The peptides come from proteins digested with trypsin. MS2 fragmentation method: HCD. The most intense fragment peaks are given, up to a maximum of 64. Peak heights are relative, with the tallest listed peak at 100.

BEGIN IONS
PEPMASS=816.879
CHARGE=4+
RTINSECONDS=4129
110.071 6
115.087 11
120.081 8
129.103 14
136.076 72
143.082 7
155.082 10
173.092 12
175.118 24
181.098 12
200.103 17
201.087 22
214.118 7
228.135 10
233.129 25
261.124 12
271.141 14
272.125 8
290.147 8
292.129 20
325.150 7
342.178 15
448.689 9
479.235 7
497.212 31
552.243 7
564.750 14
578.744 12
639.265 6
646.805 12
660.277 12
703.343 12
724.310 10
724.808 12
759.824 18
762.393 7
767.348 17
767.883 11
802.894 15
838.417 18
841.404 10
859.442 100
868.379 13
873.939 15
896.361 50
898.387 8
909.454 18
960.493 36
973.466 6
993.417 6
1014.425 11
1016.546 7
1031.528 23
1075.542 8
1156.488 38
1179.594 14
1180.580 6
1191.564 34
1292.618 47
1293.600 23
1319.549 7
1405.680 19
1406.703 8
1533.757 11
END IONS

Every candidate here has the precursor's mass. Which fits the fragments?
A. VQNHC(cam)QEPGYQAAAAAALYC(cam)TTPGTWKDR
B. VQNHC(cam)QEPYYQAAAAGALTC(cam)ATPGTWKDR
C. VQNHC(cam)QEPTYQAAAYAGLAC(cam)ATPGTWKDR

Chosen: B (VQNHC(cam)QEPYYQAAAAGALTC(cam)ATPGTWKDR). The b and y ion matches total 13 for A, 31 for B and 15 for C.

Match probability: 99%
Interpreted peaks: {"y7+": 859.442, "Y immonium": 136.076, "b7+": 896.361, "y11+": 1292.618, "b9+": 1156.488, "y8+": 960.493, "y10+": 1191.564, "b8++": 497.212, "internal-PY-CO": 233.129, "y1+": 175.118, "y9+": 1031.528, "internal-YQ": 292.129, "y12+": 1405.680, "b12++": 759.824, "y16++": 838.417, "y18++": 909.454, "internal-QA": 200.103, "b3+": 342.178, "y15++": 802.894, "y17++": 873.939, "internal-QAA": 271.141, "a7+": 868.379, "internal-AT": 173.092, "b11++ 13C": 724.808, "y12++": 703.343, "internal-PY": 261.124, "y11++": 646.805, "b9++": 578.744, "b10++": 660.277, "internal-AA-CO": 115.087, "y14+": 1533.757, "b11++": 724.310, "internal-PG": 155.082, "b2+": 228.135, "b7++": 448.689, "y2+": 290.147, "internal-PYYQ": 552.243, "b3-NH3+": 325.150, "b10+": 1319.549, "y6+": 762.393, "b4+": 479.235, "internal-AAA": 214.118, "internal-AA": 143.082, "y19++": 973.466, "b5+": 639.265, "b8+": 993.417, "H immonium": 110.071}